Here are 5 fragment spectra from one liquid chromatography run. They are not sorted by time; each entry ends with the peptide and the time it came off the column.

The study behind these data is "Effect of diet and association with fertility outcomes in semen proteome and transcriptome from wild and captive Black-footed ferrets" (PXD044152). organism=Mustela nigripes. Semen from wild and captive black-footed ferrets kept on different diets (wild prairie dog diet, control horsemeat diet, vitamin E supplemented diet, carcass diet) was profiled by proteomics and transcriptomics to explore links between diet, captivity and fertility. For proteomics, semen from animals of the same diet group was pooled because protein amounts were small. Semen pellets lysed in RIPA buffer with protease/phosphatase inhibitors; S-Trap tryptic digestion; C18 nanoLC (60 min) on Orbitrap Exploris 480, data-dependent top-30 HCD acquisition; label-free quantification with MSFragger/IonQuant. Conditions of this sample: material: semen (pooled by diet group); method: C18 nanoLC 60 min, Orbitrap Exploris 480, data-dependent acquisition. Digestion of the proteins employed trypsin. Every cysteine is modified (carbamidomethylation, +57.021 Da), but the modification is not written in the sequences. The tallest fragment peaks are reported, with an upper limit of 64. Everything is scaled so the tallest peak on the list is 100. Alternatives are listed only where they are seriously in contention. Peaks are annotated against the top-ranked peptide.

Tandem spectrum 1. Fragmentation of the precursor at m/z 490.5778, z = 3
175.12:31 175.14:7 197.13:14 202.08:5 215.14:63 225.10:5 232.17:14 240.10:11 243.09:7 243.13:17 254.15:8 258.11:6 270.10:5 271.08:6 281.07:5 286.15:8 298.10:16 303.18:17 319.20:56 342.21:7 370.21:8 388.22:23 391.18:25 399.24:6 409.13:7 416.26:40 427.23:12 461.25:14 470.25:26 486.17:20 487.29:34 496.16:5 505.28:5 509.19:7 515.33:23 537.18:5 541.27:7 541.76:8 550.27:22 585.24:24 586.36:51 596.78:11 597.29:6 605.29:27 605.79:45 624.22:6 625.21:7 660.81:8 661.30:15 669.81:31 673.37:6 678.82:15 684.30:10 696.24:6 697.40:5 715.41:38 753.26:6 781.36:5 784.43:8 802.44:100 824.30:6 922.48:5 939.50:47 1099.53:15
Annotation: y1 (175.12); y2 (303.18); y3 (416.26); y4 (515.33); y5 (586.36); y6 (715.41); y7 (802.44); y8 (939.50); y8²⁺ (470.25); y9 (1099.53); y9²⁺ (550.27); y11²⁺ (678.82); b2 (243.13); y2-NH3 (286.15); y3-NH3 (399.24); y6-H2O (697.40); y7-H2O (784.43); y8-NH3 (922.48); y8-H2O²⁺ (461.25); y9-H2O²⁺ (541.27); y9-NH3²⁺ (541.76); y10-H2O²⁺ (605.29); y10-NH3²⁺ (605.79); y11-H2O²⁺ (669.81); a2 (215.14); int. HS (225.10); int. EQ-H2O (240.10); int. EQ (258.11); int. CH-CO (270.10); int. CH (298.10)
Candidate sequences:
1. LEQCHSEAVLQR	0.99
Elution time: 10.1 minutes

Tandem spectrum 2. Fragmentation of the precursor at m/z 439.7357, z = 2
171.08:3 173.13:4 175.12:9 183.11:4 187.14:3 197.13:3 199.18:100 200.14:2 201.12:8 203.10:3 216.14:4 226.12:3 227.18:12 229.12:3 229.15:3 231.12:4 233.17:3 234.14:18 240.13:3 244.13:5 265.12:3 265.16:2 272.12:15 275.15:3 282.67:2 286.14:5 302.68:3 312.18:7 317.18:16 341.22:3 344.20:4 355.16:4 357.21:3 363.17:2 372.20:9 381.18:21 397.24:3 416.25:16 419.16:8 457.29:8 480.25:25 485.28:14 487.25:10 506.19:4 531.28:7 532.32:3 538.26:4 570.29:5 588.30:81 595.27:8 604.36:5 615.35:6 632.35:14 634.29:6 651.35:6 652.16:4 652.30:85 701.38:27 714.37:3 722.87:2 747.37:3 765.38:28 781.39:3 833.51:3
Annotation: y2 (234.14); y3 (381.18); y4 (480.25); y5 (595.27); y6 (652.30); y7 (765.38); b2 (227.18); y2-H2O (216.14); y3-CH4SO (317.18); y3-H2O (363.17); y4-CH4SO (416.25); y5-CH4SO (531.28); y6-CH4SO (588.30); y6-H2O (634.29); y7-CH4SO (701.38); y7-H2O (747.37); a2 (199.18); int. GDV (272.12); int. LGD (286.14); int. GDVM[+15.9949] (419.16)
Candidate sequences:
1. LLGDVM[+15.9949]SK	0.99
Elution time: 11.9 minutes

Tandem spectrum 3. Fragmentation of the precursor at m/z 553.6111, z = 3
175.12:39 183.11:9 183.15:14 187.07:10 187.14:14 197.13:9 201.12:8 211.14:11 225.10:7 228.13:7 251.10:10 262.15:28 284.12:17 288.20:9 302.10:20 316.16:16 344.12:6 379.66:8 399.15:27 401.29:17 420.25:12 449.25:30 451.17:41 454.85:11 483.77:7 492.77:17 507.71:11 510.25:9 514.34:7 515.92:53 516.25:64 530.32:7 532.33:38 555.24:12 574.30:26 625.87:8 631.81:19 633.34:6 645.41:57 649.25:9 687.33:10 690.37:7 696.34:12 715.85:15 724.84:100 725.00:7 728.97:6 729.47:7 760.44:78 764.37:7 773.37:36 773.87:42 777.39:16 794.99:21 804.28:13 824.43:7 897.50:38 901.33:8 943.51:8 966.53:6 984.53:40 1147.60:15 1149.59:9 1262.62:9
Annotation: y1 (175.12); y2 (288.20); y3 (401.29); y4 (532.33); y5 (645.41); y6 (760.44); y7 (897.50); y7²⁺ (449.25); y8 (984.53); y8²⁺ (492.77); y9 (1147.60); y9²⁺ (574.30); y10 (1262.62); y10²⁺ (631.81); y11²⁺ (696.34); y12²⁺ (724.84); y13²⁺ (773.37); y13³⁺ (515.92); b2 (211.14); b9²⁺ (507.71); y8-H2O (966.53); y8-H2O²⁺ (483.77); y11-H2O²⁺ (687.33); y12-H2O²⁺ (715.85); y13-H2O²⁺ (764.37); b10-H2O²⁺ (555.24); a2 (183.15); int. GE (187.07); int. SH (225.10); int. YS (251.10); int. PGE (284.12); int. GED (302.10); int. PGED (399.15); int. PGEDYS (649.25); y13³⁺ isotope (516.25); y13²⁺ isotope (773.87)
Candidate sequences:
1. LPGEDYSHDLMLLR	0.99
Elution time: 36.9 minutes

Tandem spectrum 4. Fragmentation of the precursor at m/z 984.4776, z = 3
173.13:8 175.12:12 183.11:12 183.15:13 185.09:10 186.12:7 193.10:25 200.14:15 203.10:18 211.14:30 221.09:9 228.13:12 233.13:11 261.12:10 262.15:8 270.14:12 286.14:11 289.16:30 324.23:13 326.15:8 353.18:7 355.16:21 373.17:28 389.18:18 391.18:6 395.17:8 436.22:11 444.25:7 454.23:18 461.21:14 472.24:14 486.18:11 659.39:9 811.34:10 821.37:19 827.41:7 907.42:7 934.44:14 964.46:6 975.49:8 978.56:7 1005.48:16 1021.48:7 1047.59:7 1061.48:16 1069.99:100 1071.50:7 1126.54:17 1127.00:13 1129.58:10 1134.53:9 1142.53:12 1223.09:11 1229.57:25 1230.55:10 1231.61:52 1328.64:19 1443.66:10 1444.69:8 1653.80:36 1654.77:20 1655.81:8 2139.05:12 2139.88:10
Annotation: y1 (175.12); y2 (289.16); y4 (461.21); y7 (821.37); y8 (934.44); y9 (1005.48); y10 (1142.53); y11 (1229.57); y12 (1328.64); y13 (1443.66); y15 (1653.80); y15²⁺ (827.41); y16²⁺ (907.42); y18²⁺ (1021.48); y19²⁺ (1069.99); y20²⁺ (1126.54); y22²⁺ (1231.61); b2 (203.10); b4 (391.18); y19-NH3²⁺ (1061.48); y22-NH3²⁺ (1223.09); b2-H2O (185.09); b3-H2O (286.14); b4-H2O (373.17); b5-H2O (472.24); int. PL-CO (183.15); int. PL (211.14); int. PLL (324.23); int. PNN (326.15); int. PNNC (486.18)
Candidate sequences:
1. TTTSVPLLPNNCPLDVSHAICSIGDNR	0.90
Elution time: 41.4 minutes

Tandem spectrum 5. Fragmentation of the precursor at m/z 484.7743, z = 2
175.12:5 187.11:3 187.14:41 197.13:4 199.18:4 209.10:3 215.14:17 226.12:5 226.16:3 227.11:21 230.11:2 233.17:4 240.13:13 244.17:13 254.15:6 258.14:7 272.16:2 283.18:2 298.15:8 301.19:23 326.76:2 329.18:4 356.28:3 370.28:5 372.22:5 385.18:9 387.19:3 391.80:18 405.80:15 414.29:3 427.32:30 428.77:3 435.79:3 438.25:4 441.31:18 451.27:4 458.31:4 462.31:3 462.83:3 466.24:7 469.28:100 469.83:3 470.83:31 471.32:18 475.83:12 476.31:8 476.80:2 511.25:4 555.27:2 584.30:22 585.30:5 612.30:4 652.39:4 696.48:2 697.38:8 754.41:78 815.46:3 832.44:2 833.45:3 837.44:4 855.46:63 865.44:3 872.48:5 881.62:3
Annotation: y2 (244.17); y3 (301.19); y4 (372.22); y5 (469.28); y6 (584.30); y7 (697.38); y8 (754.41); y9 (855.46); b2 (215.14); b3 (272.16); y2-H2O (226.16); y3-H2O (283.18); y9-H2O (837.44); b2-H2O (197.13); b3-H2O (254.15); a2 (187.14); int. PAG (226.12); int. TGLD (387.19)
Candidate sequences:
1. ITGLDPAGPK	0.99
Elution time: 14.0 minutes